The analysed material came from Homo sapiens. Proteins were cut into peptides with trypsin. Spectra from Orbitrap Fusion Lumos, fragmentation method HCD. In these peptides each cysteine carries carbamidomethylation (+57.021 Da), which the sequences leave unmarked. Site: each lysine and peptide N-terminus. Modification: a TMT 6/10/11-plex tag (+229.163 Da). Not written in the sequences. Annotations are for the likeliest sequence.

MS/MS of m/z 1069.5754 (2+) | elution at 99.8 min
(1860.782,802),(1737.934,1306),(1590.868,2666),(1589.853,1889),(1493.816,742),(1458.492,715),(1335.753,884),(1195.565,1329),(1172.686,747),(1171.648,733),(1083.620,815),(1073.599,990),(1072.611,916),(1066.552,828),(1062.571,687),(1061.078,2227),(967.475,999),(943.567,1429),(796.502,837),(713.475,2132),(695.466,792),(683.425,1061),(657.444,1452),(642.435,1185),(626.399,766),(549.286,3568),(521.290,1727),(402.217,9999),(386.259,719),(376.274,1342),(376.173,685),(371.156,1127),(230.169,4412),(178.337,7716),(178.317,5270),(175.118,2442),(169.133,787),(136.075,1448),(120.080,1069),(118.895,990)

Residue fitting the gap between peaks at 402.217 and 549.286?
Taking the difference yields 147.069, in agreement with phenylalanine (F), residue mass 147.068.

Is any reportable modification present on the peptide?
Nope.

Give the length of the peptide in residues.
It contains 18 residues.

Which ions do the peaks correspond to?
175.118 = y1; 626.399 = y6; 683.425 = y7; 796.502 = y8; 943.567 = y9; 1072.611 = y10; 1589.853 = y15; 402.217 = b2; 549.286 = b3; 967.475 = b7; 1066.552 = b8; 1195.565 = b9; 521.290 = a3; 1061.078 = prec-NH3++; 120.080 = Imm-F; 136.075 = Imm-Y; 230.169 = tag ion; 1590.868 = y15 iso1

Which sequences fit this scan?
GDFPGTYVEFLGPVALAR (99%)